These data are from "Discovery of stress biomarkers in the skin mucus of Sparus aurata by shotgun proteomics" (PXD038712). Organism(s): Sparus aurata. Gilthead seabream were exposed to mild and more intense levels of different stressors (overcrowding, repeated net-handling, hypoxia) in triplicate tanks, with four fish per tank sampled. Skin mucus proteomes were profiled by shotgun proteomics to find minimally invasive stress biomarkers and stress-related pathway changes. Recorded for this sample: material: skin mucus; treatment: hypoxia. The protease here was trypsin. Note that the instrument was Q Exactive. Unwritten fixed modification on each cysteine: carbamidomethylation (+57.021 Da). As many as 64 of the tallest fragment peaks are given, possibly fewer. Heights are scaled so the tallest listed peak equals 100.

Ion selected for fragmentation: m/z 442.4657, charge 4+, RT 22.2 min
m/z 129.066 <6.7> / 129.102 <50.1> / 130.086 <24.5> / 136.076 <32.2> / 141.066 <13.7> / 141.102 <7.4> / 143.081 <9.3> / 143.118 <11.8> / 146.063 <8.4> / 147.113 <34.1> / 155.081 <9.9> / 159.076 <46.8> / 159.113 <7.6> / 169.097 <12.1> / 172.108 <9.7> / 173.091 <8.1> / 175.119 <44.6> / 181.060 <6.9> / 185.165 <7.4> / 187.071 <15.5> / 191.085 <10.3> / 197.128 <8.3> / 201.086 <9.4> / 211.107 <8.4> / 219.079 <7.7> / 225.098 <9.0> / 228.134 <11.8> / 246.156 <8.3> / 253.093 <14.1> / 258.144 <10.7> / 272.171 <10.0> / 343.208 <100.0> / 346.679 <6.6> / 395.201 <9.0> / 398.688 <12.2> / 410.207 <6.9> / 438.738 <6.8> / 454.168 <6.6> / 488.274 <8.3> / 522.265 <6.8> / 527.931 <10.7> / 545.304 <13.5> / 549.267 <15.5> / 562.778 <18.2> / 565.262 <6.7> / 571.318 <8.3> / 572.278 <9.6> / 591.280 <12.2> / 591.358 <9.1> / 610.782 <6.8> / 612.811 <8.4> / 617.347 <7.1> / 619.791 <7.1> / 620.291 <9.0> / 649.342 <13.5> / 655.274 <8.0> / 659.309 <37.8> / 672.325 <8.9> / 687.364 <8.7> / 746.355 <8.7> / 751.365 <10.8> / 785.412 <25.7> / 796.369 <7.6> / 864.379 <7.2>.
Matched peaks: 175.119 [y1+ +R] | 246.156 [y2+ +A] | 343.208 [y3+ +P] | 172.108 [y3++] | 572.278 [y5+ +ND] | 659.309 [y6+ +S] | 796.369 [y7+ +H] | 398.688 [y7++] | 187.071 [b2+ +DA] | 159.076 [a2+] | 454.168 [internal-DHSN]
Shortlist:
1. DALRETAVDHSNDPAR	fairly high, 90%
PTMs: none; Molecular formula: C71H115N25O28; Precursor error: -0.4 ppm; Backbone bonds with an ion: 7 of 15; Protein: T-complex protein 1 subunit beta (CCT2, A0A671W8P1); Protein positions: 139-154; Observed mass: 1765.834 Da